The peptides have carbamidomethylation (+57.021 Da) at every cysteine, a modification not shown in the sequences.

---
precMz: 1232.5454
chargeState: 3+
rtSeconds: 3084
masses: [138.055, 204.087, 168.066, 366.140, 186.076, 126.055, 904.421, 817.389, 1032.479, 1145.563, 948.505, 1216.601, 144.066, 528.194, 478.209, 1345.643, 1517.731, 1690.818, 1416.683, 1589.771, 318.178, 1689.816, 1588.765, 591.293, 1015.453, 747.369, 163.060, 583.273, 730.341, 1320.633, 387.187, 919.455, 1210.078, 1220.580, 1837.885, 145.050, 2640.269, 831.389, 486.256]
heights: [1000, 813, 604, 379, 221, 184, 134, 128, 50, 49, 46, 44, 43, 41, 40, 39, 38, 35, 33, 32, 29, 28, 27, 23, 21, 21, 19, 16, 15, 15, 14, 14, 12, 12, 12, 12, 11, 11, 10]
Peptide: unidentified
Neutral mass: 3694.614 Da

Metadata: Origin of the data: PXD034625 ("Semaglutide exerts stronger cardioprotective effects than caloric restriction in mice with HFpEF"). In terms of species, the sample is from Mus musculus. Experimental condition: material: blood plasma. The enzyme used for digestion was trypsin. Ion dissociation was performed by HCD.